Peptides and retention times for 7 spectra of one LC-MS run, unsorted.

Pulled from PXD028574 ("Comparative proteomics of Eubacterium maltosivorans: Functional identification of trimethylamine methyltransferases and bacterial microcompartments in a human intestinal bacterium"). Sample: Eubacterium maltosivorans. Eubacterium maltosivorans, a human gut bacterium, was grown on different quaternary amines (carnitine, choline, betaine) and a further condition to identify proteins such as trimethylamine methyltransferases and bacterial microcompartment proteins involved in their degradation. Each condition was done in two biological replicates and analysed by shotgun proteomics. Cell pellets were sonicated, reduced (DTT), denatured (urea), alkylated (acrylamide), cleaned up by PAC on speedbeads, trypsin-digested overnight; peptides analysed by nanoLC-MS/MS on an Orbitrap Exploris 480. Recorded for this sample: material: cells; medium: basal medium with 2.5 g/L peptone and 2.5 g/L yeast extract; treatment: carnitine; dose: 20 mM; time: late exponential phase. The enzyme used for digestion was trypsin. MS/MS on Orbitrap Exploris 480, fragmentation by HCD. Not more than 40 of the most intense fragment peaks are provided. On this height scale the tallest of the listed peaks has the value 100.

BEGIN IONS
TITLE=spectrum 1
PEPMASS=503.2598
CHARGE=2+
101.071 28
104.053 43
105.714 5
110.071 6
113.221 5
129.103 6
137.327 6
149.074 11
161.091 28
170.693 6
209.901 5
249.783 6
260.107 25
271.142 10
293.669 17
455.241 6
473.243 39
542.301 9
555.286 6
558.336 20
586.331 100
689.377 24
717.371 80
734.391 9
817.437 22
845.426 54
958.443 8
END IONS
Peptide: RTNTIMQAA
How sure: almost certain
Explained peaks:
101.07 → imm(Q)
104.05 → imm(M)
161.09 → y(2)
260.11 → MQ internal
271.14 → y(3)-H2O
293.67 → b(5)++
455.24 → b(4)-H2O
473.24 → b(4)
558.34 → a(5)
586.33 → b(5)
689.38 → a(6)
717.37 → b(6)
817.44 → a(7)
845.43 → b(7)
RT: 10.6 min

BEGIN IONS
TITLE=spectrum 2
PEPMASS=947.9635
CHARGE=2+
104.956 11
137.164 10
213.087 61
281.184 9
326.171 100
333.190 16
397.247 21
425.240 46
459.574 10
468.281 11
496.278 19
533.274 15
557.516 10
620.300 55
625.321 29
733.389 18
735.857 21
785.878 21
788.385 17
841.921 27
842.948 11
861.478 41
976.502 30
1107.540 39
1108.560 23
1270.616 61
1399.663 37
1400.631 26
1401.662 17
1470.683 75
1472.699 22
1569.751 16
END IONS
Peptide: PDIVAEYMDKISAETGR
How sure: almost certain
Explained peaks:
213.09 → b(2)
326.17 → b(3)
333.19 → y(3)
397.25 → a(4)
425.24 → b(4)
468.28 → a(5)
496.28 → b(5)
533.27 → y(5)
620.30 → y(6)
625.32 → b(6)
733.39 → y(7)
735.86 → y(13)++
788.39 → b(7)
841.92 → y(15)++
861.48 → y(8)
976.50 → y(9)
1107.54 → y(10)
1270.62 → y(11)
1399.66 → y(12)
1470.68 → y(13)
1569.75 → y(14)
RT: 50.2 min

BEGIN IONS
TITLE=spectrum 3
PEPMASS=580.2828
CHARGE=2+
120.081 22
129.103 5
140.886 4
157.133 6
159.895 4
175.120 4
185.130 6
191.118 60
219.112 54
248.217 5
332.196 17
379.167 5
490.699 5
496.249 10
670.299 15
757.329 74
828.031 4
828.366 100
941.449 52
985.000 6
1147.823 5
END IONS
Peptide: AFLASC[Propionamide]YASR
How sure: highly likely
Explained peaks:
120.08 → imm(F)
157.13 → LA-CO internal
175.12 → y(1)
185.13 → LA internal
191.12 → a(2)
219.11 → b(2)
332.20 → b(3)
379.17 → y(6)++
496.25 → y(4)
670.30 → y(5)
757.33 → y(6)
828.37 → y(7)
941.45 → y(8)
RT: 19.2 min

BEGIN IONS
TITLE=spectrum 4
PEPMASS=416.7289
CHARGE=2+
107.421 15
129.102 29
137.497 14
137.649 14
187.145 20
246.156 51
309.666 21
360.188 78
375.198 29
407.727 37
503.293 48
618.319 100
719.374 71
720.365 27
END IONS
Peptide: LTDKEAR
How sure: almost certain
Explained peaks:
187.15 → a(2)
246.16 → y(2)
309.67 → y(5)++
360.19 → y(6)++
375.20 → y(3)
407.73 → parent-H2O++
503.29 → y(4)
618.32 → y(5)
719.37 → y(6)
RT: 5.8 min

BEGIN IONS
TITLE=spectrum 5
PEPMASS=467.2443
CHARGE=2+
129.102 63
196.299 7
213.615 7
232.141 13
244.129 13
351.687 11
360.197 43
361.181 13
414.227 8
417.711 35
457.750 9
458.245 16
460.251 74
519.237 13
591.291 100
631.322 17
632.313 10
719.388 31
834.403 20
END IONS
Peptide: VDKMVEGR
How sure: almost certain
Explained peaks:
232.14 → y(2)
244.13 → DK internal
351.69 → y(6)-NH3++
360.20 → y(6)++
361.18 → y(3)
417.71 → y(7)++
460.25 → y(4)
591.29 → y(5)
719.39 → y(6)
RT: 7.8 min

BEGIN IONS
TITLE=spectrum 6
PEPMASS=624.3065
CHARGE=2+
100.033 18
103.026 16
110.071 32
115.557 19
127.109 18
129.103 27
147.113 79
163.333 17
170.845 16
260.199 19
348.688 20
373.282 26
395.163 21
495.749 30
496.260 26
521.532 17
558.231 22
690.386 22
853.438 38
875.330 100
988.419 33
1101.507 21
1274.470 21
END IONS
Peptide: AADHYAMDIIK
How sure: almost certain
Explained peaks:
110.07 → imm(H)
129.10 → y(1)-H2O
147.11 → y(1)
260.20 → y(2)
373.28 → y(3)
395.16 → b(4)
495.75 → y(8)++
558.23 → b(5)
690.39 → y(6)
853.44 → y(7)
875.33 → b(8)
988.42 → b(9)
1101.51 → b(10)
RT: 30.5 min

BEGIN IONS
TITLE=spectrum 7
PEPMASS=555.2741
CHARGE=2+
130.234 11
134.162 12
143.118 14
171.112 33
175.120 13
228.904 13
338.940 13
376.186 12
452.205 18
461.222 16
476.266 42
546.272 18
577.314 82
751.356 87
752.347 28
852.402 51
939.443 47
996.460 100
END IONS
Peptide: LGSTC[Propionamide]TGMIR
How sure: highly likely
Explained peaks:
143.12 → a(2)
171.11 → b(2)
175.12 → y(1)
376.19 → y(6)++
461.22 → y(8)-H2O++
476.27 → y(4)
546.27 → parent-H2O++
577.31 → y(5)
751.36 → y(6)
852.40 → y(7)
939.44 → y(8)
996.46 → y(9)
RT: 13.0 min